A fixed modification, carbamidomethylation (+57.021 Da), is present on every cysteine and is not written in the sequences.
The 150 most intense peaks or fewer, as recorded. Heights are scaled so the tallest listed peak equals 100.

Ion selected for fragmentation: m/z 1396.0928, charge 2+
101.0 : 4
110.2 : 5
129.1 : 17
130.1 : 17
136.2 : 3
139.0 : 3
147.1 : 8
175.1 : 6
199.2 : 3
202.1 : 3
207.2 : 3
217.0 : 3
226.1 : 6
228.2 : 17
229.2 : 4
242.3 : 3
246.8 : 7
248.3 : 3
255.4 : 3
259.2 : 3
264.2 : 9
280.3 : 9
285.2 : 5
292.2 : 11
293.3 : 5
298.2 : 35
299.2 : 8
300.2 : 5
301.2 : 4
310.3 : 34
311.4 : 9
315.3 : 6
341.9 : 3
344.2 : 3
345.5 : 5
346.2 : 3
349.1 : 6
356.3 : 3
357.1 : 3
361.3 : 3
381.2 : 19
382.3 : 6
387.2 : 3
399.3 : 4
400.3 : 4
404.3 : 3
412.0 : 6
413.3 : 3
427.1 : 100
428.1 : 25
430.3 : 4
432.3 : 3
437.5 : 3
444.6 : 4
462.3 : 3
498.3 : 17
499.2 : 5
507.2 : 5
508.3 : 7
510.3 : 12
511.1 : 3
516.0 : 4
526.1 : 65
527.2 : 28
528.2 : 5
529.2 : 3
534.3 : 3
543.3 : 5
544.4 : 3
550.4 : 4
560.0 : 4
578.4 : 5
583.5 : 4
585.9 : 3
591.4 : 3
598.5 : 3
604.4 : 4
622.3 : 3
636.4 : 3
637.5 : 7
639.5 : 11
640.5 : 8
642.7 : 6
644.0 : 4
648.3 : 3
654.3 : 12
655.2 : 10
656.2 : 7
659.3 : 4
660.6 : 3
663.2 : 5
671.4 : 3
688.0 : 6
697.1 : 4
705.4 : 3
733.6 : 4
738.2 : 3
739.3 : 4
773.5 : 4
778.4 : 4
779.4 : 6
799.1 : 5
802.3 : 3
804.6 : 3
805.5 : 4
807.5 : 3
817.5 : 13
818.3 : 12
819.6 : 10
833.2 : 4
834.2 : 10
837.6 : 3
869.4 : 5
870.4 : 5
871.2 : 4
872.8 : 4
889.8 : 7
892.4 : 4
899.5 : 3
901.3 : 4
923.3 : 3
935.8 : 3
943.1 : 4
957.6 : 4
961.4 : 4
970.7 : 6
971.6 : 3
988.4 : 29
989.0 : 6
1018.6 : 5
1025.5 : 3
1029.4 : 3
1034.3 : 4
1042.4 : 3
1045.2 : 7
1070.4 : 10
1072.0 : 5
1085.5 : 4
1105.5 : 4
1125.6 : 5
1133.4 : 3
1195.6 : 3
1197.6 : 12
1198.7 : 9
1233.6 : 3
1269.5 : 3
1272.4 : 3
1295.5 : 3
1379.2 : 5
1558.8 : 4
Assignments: 147.1 -> y1 +K; 310.3 -> y2 +Y; 381.2 -> y3 +A; 510.3 -> y4 +E; 639.5 -> y5 +E; 869.4 -> y7 +MV; 1197.6 -> y10 +GRD; 988.4 -> y17^2+; 298.2 -> b2 +(-17.03)-QW; 427.1 -> b3 +E; 526.1 -> b4 +V; 654.3 -> b5 +Q; 817.5 -> b6 +Y; 129.1 -> y1-H2O; 130.1 -> y1-NH3; 292.2 -> y2-H2O; 622.3 -> y5-NH3; 280.3 -> b2-H2O; 508.3 -> b4-H2O; 399.3 -> a3; 498.3 -> a4; 382.3 -> y3 isotope; 428.1 -> b3 isotope; 511.1 -> y4 isotope; 527.2 -> b4 isotope; 1198.7 -> y10 isotope
Proposed peptide: (-17.03)-QWEVQYPTGYDEDGRDMVEEAYK
Probability correct: 99%
Not ruled out: none found
Mass error: -1.6 ppm
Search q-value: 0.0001
Protein match: Putative DNA-directed RNA polymerase beta' subunit (SPN3US_0035, G5DEC8)
Position in protein: 145-167
Organism: Salmonella phage
Order not shown by the fragments: Q1-W2, P7-D13, G14-D16, M17-V18

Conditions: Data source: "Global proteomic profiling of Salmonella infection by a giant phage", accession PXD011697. The sample was prepared from Salmonella phage SPN3US. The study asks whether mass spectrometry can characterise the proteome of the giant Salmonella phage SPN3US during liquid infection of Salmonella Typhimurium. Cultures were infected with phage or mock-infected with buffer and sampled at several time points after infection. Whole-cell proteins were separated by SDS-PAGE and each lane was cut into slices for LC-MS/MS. Conditions of this sample: material: cells; medium: M9CA medium with glucose. The enzyme used for digestion was trypsin. Acquisition was done on Orbitrap Fusion Lumos. The fragment scans are low resolution (about ±0.5 m/z).